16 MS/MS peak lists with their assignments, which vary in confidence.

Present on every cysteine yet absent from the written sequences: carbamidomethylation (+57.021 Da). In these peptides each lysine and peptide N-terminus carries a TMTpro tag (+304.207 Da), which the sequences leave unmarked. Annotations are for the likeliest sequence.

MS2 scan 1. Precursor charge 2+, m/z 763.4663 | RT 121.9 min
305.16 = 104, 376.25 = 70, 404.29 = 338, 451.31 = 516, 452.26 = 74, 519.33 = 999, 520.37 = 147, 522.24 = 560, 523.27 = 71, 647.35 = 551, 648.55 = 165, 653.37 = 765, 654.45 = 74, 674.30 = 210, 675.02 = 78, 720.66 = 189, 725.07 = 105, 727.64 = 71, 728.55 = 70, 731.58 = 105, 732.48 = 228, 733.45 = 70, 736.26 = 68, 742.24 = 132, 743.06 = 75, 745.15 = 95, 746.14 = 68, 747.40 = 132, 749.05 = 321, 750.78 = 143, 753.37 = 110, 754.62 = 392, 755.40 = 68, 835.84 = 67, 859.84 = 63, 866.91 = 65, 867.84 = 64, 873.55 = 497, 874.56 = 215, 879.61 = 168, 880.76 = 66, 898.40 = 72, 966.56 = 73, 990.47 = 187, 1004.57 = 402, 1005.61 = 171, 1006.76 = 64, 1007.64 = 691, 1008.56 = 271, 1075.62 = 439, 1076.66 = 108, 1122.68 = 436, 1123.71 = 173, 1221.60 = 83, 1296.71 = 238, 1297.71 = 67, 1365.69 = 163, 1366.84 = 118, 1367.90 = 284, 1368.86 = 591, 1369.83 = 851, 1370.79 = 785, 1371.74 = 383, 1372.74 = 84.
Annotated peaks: none
Likeliest peptide: not identified

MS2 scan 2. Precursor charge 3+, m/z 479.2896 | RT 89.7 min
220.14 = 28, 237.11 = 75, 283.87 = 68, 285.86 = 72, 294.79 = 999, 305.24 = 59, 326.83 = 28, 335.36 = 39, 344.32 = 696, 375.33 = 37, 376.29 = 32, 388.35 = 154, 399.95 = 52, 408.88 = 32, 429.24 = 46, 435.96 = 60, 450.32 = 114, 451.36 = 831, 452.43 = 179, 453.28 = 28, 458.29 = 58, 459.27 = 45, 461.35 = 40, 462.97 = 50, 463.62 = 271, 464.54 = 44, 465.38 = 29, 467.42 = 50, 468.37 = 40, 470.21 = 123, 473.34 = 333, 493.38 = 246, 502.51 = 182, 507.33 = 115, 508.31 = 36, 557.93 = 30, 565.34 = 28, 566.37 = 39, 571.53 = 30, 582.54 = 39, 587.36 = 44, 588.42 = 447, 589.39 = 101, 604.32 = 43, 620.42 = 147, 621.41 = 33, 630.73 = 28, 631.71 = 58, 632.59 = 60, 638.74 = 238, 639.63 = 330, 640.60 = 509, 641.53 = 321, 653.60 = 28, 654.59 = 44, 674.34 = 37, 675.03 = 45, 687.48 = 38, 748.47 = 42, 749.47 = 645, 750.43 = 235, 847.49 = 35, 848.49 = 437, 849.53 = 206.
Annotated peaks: y1 451.36, y2 588.42, y2++ 294.79, y3 687.48, y3++ 344.32, y4++ 408.88, b2 507.33, b3 620.42, b4 749.47, b5 848.49, b6++ 493.38, precursor-H2O+++ 473.34, y1 isotope 452.43, b2 isotope 508.31, y2 isotope 589.39, b3 isotope 621.41, b4 isotope 750.43, b5 isotope 849.53
Likeliest peptide: AMLEVHK
Assignment confidence: 85%
Not ruled out: none of these - 15%
Chemical formula: C52[13C]14H112N12[15N]4O16S
Theoretical neutral mass: 1434.8514 Da
Matched intensity: 60%
Cleavages seen: 5 of 6
Source protein: Kinesin-like protein KIF11 (KIF11, P52732)

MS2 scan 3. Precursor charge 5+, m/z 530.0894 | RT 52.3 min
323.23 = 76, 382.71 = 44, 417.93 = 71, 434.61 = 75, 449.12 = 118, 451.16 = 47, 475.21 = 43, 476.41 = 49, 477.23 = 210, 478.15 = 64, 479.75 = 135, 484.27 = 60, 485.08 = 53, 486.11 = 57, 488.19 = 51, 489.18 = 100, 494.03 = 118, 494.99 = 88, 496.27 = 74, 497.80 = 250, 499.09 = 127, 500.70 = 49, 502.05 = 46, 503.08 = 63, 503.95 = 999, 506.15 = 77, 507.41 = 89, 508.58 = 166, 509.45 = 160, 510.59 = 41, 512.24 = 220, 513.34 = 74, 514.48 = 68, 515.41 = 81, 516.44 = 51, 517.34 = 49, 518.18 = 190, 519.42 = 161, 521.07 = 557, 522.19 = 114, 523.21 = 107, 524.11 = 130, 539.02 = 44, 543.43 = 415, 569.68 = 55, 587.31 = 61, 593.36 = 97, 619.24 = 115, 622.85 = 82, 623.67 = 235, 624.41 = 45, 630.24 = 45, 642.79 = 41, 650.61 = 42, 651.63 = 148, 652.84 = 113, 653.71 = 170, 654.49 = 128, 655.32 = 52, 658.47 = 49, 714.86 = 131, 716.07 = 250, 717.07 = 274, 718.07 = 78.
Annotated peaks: none
Likeliest peptide: unknown

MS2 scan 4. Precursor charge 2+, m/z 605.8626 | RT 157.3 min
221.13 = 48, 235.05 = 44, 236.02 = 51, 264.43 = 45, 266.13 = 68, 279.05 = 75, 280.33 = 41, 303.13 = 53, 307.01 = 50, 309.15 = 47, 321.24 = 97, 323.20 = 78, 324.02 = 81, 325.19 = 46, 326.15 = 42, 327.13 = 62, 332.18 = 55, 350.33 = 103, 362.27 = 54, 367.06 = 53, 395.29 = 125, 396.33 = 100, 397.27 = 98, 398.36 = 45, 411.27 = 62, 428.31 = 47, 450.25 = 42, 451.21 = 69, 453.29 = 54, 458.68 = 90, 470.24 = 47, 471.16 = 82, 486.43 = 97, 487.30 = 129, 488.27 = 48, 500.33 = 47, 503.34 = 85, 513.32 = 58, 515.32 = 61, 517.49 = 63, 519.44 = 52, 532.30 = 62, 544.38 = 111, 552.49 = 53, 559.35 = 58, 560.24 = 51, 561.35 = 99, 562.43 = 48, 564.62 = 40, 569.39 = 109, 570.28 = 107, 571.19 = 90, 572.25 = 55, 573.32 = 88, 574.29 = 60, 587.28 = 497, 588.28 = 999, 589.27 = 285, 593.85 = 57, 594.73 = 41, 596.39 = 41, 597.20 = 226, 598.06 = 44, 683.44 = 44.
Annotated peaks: none
Likeliest peptide: none found

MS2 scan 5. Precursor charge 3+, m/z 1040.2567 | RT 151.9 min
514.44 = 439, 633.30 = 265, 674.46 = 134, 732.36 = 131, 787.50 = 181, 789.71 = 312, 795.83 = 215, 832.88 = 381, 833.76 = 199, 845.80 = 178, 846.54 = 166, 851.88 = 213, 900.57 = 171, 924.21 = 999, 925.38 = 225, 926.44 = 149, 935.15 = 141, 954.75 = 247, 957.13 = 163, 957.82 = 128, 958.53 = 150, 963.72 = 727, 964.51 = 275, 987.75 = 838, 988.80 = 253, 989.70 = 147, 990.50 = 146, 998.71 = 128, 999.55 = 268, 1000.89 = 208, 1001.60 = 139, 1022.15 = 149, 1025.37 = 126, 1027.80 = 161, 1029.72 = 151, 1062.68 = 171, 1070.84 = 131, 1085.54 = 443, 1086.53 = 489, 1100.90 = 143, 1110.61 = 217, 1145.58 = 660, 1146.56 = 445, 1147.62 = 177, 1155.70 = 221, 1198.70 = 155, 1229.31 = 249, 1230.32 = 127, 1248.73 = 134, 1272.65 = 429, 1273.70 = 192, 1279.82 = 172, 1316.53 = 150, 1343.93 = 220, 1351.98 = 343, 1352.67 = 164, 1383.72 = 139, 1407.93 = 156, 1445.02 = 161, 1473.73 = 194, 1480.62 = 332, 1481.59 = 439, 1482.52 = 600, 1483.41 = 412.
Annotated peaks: none
Likeliest peptide: unassigned

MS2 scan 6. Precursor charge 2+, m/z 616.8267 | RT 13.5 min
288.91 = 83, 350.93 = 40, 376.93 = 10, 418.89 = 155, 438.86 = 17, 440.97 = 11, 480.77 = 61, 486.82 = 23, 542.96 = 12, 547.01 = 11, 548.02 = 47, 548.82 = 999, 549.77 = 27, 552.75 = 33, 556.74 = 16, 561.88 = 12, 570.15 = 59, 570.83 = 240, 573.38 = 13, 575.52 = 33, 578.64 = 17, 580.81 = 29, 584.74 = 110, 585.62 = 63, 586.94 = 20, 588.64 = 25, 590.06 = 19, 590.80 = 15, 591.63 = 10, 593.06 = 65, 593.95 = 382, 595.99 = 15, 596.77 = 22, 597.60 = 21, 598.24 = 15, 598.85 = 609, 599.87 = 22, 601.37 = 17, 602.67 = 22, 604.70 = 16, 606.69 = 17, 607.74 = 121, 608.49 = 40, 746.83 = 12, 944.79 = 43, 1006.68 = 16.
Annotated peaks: none
Likeliest peptide: not identified

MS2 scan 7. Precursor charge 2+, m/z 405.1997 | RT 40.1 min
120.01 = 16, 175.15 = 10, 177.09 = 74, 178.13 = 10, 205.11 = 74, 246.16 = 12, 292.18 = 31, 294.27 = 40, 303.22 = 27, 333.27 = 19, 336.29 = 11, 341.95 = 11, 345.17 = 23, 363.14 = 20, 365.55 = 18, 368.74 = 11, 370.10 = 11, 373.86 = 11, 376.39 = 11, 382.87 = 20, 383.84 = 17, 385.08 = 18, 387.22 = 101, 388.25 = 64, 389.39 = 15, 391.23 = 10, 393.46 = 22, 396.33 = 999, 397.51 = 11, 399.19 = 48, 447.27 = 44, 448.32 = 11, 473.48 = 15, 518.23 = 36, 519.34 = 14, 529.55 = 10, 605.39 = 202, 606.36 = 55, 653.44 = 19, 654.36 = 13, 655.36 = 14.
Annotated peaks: none
Likeliest peptide: no confident match

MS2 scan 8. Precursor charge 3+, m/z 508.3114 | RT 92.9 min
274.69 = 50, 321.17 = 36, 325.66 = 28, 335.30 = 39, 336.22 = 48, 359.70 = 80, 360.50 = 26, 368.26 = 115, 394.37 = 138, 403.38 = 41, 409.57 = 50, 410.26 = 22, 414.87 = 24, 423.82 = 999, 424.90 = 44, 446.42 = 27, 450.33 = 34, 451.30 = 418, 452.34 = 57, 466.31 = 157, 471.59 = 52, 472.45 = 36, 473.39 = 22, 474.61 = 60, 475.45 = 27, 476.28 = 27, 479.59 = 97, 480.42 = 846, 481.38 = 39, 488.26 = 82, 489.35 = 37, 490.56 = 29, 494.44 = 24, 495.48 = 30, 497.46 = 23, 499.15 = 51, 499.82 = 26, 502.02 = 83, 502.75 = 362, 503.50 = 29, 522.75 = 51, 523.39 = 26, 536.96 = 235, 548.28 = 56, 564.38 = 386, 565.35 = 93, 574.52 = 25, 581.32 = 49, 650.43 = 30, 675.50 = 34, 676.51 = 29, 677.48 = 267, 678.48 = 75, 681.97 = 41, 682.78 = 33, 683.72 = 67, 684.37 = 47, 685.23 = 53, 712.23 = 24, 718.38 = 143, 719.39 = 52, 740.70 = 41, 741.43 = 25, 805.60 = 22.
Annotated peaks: y1 451.30, y2 564.38, y3 677.48, y4 805.60, b2 581.32, b3 718.38, b4++ 423.82, b5++ 480.42, b6++ 536.96, y2 isotope 565.35, y3 isotope 678.48, b3 isotope 719.39
Likeliest peptide: FEHQLIK
Assignment confidence: 90%
Chemical formula: C59[13C]14H117N13[15N]4O17
Theoretical neutral mass: 1521.9164 Da
Matched intensity: 57%
Cleavages seen: 5 of 6
Source protein: General transcription factor 3C polypeptide 4 (GTF3C4, Q9UKN8)

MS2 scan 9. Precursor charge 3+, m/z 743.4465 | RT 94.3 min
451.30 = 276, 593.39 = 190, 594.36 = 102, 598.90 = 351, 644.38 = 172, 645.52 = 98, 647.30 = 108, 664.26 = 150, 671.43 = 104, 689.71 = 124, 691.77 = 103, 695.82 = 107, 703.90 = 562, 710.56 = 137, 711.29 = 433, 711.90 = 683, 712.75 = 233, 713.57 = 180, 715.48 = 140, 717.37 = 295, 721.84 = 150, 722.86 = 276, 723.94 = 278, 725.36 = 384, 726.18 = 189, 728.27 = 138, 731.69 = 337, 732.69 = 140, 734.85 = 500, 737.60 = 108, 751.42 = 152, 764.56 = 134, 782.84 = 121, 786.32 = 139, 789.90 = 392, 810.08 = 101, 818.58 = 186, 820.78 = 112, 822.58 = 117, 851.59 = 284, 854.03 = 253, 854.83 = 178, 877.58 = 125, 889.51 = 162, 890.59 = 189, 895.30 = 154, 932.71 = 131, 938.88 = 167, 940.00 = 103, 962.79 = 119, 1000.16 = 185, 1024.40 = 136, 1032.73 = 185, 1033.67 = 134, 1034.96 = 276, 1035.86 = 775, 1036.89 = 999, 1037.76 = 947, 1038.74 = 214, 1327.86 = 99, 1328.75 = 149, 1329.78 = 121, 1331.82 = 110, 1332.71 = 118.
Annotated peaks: y1 451.30, y3 593.39, y4 664.26, y5 751.42, y6 822.58, y8 1032.73, y11++ 877.58, b4 764.56, b5++ 598.90, b7++ 703.90, b9++ 782.84, b10++ 818.58, b11++ 854.03, b12++ 889.51, b6++ or y4-NH3 647.30, precursor-H2O+++ 737.60, y8 isotope 1033.67
Likeliest peptide: GLCEKPLASAAAK
Assignment confidence: 98%
Chemical formula: C80[13C]21H173N19[15N]6O27S
Theoretical neutral mass: 2227.3180 Da
Matched intensity: 22%
Cleavages seen: 9 of 12
Source protein: Transportin-3 (TNPO3, Q9Y5L0)

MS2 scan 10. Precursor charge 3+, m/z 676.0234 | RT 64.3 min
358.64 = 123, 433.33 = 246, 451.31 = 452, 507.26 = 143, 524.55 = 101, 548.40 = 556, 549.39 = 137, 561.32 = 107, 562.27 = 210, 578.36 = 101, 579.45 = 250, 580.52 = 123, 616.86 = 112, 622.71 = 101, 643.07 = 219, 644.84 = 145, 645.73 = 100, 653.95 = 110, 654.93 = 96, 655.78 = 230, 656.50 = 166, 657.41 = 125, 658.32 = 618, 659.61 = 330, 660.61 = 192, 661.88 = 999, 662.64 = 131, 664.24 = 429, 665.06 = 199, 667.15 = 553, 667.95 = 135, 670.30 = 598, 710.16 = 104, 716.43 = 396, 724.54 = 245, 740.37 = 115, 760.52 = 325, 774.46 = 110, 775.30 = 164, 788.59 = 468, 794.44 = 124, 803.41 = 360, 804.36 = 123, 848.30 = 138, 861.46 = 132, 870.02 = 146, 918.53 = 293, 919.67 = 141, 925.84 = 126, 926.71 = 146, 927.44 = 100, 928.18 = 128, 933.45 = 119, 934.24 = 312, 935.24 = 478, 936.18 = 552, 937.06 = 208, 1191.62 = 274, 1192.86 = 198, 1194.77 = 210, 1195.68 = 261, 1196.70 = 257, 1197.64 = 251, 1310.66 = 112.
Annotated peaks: y1 451.31, y2 579.45, y3 716.43, y8++ 616.86, y11++ 760.52, b2 507.26, b5 794.44, b10 1310.66, b10++ 655.78, b11++ 724.54, b12++ 788.59, y1-H2O 433.33, y2-H2O 561.32, precursor-H2O+++ 670.30, y2 isotope 580.52
Likeliest peptide: SDGTETSTNLHQK
Assignment confidence: 80%
Not ruled out: none of these - 20%

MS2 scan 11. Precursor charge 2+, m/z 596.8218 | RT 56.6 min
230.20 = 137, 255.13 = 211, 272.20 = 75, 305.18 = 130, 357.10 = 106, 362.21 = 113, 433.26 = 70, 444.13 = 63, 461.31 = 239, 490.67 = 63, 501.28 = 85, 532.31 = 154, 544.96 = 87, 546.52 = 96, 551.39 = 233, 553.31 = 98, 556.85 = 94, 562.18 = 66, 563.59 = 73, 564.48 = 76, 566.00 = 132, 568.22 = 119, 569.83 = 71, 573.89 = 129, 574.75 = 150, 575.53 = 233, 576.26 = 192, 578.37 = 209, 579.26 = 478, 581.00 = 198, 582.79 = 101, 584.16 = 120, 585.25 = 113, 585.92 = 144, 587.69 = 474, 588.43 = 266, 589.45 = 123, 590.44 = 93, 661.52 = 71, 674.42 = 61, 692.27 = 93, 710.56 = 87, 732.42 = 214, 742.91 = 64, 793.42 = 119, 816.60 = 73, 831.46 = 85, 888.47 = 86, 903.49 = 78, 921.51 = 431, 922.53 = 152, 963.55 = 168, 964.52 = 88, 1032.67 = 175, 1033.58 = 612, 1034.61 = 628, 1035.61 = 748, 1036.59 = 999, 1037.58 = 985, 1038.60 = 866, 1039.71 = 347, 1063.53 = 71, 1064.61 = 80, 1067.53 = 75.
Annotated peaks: y2 272.20, y4 501.28, y5 661.52, y6 732.42, y7 831.46, b1 362.21, b2 461.31, b3 532.31, b4 692.27, b5 793.42, b6 921.51, y2-NH3 255.13, b4-H2O 674.42, b6-H2O 903.49, a2 433.26, precursor-H2O++ 587.69, b6 isotope 922.53
Likeliest peptide: GVACTQPR
Assignment confidence: 85%
Not ruled out: none of these - 15%
Chemical formula: C43[13C]7H86N14[15N]2O15S
Theoretical neutral mass: 1191.6355 Da
Matched intensity: 21%
Cleavages seen: 6 of 7
Source protein: ATP-dependent RNA helicase DHX15 (DHX15, O43143)

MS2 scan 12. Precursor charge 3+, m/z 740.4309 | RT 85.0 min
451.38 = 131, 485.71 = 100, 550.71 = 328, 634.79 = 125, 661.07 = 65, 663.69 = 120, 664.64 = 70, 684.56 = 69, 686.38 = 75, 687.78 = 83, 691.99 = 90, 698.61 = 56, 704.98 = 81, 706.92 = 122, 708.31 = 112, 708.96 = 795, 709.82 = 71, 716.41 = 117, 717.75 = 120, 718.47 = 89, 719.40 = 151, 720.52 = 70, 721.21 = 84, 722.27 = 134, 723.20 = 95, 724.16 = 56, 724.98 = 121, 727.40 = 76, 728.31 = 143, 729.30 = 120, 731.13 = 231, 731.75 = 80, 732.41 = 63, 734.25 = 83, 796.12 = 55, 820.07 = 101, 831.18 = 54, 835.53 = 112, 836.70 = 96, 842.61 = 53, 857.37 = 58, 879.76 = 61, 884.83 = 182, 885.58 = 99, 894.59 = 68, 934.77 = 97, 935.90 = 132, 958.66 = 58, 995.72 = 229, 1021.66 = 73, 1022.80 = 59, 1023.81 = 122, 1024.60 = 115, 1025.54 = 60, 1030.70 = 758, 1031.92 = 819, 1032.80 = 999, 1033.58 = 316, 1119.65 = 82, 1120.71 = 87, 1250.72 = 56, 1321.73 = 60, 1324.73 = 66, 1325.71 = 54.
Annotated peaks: y1 451.38, y5 894.59, y7 1119.65, y9++ 820.07, b6++ 663.69, b7++ 706.92, b9++ 835.53, b4++ or y2 550.71, y10++ or b10++ 884.83
Likeliest peptide: FESKPQSQEVK
Assignment confidence: 75%
Not ruled out: none of these - 25%

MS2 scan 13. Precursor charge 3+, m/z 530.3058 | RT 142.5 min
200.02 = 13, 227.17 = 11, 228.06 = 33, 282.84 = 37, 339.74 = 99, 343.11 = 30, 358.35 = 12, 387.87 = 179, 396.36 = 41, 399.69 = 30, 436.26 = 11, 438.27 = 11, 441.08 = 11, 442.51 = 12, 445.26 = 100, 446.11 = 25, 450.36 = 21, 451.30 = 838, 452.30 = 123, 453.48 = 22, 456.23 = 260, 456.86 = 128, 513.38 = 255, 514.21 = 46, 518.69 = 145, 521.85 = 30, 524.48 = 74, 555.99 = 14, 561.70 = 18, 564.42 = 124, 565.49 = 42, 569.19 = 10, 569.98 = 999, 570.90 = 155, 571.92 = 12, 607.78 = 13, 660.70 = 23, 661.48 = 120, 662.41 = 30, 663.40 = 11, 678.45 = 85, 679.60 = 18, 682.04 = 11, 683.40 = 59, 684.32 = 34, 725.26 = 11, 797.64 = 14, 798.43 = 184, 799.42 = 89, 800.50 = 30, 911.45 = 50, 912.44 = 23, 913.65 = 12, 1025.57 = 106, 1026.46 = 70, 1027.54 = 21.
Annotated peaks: y1 451.30, y2 564.42, y2++ 282.84, b5++ 456.23, b6 1025.57, b6++ 513.38, b7++ 569.98, y3-H2O 661.48, precursor-H2O+++ 524.48, y2 isotope 565.49, b6 isotope 1026.46
Likeliest peptide: FQQSDDLK
Assignment confidence: 55%
Not ruled out: TNYVENLK - 10%; none of these - 35%
The fragments do not clearly separate these candidates.

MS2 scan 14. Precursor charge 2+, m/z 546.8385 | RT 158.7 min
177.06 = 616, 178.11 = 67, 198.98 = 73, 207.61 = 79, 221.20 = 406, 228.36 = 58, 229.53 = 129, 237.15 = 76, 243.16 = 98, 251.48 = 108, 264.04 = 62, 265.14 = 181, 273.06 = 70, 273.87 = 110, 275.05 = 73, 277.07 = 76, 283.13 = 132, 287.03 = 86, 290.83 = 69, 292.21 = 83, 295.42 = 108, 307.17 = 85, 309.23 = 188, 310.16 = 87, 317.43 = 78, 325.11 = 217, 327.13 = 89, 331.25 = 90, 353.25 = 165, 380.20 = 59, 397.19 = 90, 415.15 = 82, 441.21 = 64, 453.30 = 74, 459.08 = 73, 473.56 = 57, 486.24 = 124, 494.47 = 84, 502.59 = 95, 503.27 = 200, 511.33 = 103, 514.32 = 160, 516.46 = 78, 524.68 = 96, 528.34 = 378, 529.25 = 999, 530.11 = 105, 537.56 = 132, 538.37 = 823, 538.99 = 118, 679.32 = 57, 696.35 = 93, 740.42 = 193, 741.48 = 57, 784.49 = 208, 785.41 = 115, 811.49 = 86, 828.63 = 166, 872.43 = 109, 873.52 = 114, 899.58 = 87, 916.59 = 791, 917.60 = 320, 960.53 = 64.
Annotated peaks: none
Likeliest peptide: none found

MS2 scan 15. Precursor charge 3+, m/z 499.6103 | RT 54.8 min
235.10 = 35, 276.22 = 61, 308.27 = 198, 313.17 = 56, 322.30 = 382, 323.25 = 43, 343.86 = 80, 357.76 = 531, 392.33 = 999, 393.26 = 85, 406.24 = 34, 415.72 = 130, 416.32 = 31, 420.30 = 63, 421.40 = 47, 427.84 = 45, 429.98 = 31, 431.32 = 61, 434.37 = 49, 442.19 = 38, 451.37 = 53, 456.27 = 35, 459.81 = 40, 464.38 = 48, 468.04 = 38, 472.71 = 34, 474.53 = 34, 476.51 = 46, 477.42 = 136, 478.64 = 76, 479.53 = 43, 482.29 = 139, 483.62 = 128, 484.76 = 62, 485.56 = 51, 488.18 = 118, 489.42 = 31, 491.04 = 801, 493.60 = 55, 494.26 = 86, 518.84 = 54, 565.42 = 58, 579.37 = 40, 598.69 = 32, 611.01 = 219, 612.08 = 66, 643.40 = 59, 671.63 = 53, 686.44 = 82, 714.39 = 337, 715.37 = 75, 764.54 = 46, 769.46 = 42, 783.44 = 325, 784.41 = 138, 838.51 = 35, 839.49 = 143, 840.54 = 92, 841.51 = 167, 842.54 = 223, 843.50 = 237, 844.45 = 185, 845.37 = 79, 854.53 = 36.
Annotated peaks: none
Likeliest peptide: not identified

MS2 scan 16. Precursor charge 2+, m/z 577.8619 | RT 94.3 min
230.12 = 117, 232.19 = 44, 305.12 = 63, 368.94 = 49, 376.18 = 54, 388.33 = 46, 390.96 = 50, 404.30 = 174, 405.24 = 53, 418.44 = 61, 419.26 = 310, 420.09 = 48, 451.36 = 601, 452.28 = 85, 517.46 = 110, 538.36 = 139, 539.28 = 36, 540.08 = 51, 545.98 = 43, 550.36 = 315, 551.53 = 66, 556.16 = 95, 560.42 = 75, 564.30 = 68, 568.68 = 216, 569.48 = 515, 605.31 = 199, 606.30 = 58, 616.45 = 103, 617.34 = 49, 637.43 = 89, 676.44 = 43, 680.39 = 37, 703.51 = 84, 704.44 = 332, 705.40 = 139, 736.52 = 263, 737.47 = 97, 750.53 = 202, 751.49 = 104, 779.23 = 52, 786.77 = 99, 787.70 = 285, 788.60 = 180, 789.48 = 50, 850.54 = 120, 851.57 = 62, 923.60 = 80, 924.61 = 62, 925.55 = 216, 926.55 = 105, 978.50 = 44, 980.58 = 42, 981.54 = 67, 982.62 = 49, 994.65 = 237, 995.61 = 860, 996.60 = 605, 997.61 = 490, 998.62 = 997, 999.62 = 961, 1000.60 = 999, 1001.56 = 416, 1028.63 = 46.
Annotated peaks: none
Likeliest peptide: none found

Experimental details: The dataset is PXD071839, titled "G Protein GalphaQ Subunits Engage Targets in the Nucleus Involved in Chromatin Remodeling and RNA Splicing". The material is from Homo sapiens. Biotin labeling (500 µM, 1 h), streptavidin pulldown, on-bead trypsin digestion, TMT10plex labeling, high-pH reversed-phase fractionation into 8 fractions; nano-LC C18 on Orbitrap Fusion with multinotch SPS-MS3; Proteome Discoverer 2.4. Conditions of this sample: strain: HEK293A; material: cells; extract: streptavidin pulldown of biotinylated proteins; multiplexed conditions: Galphaq(Q209L)-TurboID, Galphaq(wild type)-TurboID, TurboID-CaaX control. The digesting enzyme was trypsin. Instrument and fragmentation method: Orbitrap Fusion, CID. Low-resolution MS/MS; allow 0.5 m/z on fragment masses.